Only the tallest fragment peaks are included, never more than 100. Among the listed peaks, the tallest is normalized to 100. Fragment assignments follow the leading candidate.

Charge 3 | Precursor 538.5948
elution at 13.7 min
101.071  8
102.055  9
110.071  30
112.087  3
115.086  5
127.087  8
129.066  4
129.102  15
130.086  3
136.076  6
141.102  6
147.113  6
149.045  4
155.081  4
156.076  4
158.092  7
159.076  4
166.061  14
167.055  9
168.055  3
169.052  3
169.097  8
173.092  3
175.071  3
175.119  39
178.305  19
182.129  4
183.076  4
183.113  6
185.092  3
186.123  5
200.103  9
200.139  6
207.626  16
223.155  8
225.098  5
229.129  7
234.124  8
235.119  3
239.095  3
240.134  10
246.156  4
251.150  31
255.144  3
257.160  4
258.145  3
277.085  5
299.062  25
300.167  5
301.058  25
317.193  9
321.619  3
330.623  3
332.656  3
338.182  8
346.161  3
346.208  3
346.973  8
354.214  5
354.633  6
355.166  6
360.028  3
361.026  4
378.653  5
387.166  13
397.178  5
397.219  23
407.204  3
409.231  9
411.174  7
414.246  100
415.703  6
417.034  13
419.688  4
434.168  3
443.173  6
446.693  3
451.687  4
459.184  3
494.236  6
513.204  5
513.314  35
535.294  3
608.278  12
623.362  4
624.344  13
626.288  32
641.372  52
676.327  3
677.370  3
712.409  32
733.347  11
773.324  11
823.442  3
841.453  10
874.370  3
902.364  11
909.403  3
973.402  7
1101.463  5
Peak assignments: 175.119 (y1) | 246.156 (y2) | 317.193 (y3) | 414.246 (y4) | 207.626 (y4 2+) | 513.314 (y5) | 257.160 (y5 2+) | 641.372 (y6) | 712.409 (y7) | 841.453 (y8) | 251.150 (b2) | 338.182 (b3) | 626.288 (b6) | 773.324 (b7) | 387.166 (b7 2+) | 902.364 (b8) | 451.687 (b8 2+) | 973.402 (b9) | 1101.463 (b10) | 158.092 (y1-NH3) | 229.129 (y2-NH3) | 300.167 (y3-NH3) | 397.219 (y4-NH3) | 624.344 (y6-NH3) | 823.442 (y8-H2O) | 407.204 (b4-H2O) | 494.236 (b5-H2O) | 608.278 (b6-H2O) | 378.653 (b7-NH3 2+) | 443.173 (b8-NH3 2+) | 909.403 (b9-CH4SO) | 223.155 (a2) | 874.370 (a8) | 141.102 (int PA-CO) | 169.097 (int PA) | 175.071 (int SS) | 200.103 (int AQ) | 225.098 (int HS) | 240.134 (int PAA) | 277.085 (int M[+15.9949]E) | 101.071 (Imm-Q) | 102.055 (Imm-E) | 110.071 (Imm-H) | 112.087 (Imm-R-NH3)
Candidate: IHSSSNM[+15.9949]EAQVPAAR - 99%
Elemental formula: C65H108N22O24S | Share of listed intensity explained: 65% | Bonds covered: 11 of 14 | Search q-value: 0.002 | From protein: PPIase cyclophilin-type domain-containing protein (O3P69_008685, A0AAW0SMK6) | Location: 178-192 | Taxon: Scylla paramamosain

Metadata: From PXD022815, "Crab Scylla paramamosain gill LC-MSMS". Sample origin: Scylla paramamosain. The peptides result from digestion with trypsin. These are HCD spectra acquired on Orbitrap Fusion Lumos.